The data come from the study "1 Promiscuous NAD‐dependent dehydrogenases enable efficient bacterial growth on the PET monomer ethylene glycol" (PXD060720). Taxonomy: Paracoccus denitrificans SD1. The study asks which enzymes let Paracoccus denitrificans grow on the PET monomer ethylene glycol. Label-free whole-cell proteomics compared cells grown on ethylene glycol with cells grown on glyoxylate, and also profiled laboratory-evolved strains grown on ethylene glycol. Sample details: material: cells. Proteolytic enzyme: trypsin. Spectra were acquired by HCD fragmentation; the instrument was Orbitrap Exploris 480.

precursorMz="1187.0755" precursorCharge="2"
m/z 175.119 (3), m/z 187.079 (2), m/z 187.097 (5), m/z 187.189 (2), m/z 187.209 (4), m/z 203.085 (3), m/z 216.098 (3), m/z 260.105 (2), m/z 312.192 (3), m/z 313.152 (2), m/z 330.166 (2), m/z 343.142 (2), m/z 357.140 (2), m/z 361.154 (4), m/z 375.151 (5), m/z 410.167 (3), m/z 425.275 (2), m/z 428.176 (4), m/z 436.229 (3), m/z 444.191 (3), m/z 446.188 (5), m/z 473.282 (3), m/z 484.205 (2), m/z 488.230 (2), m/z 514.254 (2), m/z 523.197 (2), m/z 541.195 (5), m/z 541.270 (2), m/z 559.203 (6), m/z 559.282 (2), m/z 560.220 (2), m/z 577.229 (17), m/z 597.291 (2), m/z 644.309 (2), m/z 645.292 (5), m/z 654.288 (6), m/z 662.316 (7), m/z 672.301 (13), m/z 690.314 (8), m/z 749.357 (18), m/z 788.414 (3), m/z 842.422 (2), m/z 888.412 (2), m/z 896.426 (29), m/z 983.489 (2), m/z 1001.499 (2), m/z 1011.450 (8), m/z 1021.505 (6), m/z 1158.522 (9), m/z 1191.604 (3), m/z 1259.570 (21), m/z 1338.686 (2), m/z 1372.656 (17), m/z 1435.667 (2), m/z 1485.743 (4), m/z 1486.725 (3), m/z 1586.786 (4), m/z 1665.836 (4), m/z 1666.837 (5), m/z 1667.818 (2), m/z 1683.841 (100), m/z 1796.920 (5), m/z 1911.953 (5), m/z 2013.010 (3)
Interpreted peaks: y1 +R at 175.12, y3 +NF at 436.23, y6 +PSE at 749.36, y7 +F at 896.43, y8 +D at 1011.45, y9 +F at 1158.52, y10 +T at 1259.57, y11 +L at 1372.66, y12 +L at 1485.74, y13 +T at 1586.79, y14 +P at 1683.84, y14^2 at 842.42, y15 +I at 1796.92, y16 +D at 1911.95, y17 +T at 2013.01, b2 +MA at 203.09, b3 +G at 260.11, b4 +T at 361.15, b6 +TD at 577.23, b7 +I at 690.31, b9 +PT at 888.41, b10 +L at 1001.50, y14-18 at 1665.84, b4-18 at 343.14, b5-18 at 444.19, b7-18 at 672.30, b10-18 at 983.49, a7 at 662.32, internal-IPT at 312.19, internal-TDI at 330.17, internal-GTTD at 375.15, internal-IPTL at 425.28, internal-PSEN at 428.18, y14-18 13C at 1666.84
Best candidate: MAGTTDIPTLLTFDFPSENFR (confidence 0.98)
Elemental formula: C107H161N25O34S
Monoisotopic mass: 2372.1358 Da
Precursor error: +0.3 ppm
Explained intensity: 78%
Backbone bonds with an ion: 16 of 20
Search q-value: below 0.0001
Taxon: Paracoccus denitrificans
Observed mass: 2372.136 Da